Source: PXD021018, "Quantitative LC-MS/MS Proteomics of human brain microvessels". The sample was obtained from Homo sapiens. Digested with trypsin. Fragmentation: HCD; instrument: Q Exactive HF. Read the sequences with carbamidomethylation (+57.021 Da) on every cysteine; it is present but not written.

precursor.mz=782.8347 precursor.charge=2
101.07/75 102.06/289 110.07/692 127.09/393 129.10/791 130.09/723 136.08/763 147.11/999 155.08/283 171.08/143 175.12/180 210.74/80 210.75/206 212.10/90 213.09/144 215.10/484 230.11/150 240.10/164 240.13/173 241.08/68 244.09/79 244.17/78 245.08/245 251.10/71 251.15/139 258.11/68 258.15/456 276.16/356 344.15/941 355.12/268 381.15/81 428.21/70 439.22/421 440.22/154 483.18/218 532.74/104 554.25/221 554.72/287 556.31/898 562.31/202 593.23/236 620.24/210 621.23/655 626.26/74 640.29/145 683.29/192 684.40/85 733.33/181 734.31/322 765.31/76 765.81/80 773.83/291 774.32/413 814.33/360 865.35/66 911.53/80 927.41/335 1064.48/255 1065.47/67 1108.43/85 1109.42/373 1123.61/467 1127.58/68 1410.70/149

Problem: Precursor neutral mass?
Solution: 1563.655 Da. Working: subtract the proton mass 1.00728 from the m/z, then multiply by 2.

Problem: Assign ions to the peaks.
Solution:
ion	m/z
y1 +K	147.11
y2 +E	276.16
y3 +Y	439.22
y4 +D	554.25
y5 +E	683.29
y6 +M	814.33
y7 +L	927.41
y8 +H	1064.48
y8²⁺	532.74
b2 +QE	258.11
y1-H2O	129.10
y1-NH3	130.09
y2-H2O	258.15
b2-H2O	240.10
b2-NH3	241.08
b3-NH3	355.12
b4-H2O	483.18
b5-H2O	620.24
b5-NH3	621.23
b6-H2O	733.33
b6-NH3	734.31
b7-NH3	865.35
b9-H2O	1108.43
b9-NH3	1109.42
b9-H2O²⁺	554.72
a1	101.07
a2	230.11
precursor-H2O²⁺	773.83
precursor-NH3²⁺	774.32
int EN	244.09
int ED	245.08
int HL	251.15
int NEH	381.15
imm(E)	102.06
imm(H)	110.07
imm(Y)	136.08

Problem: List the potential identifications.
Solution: QENEHLMEDYEK
Confidence: secure, 99%
Runners-up: -

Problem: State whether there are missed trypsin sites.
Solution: Missed cleavages: none.

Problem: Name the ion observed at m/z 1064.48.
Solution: The identity of the m/z 1064.48 peak is y8: the last 8 residues (HLMEDYEK), charge 1+.

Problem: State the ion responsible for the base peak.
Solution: The m/z 147.11 peak is y1, meaning the last residue (K), charge 1+.

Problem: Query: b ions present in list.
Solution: b2.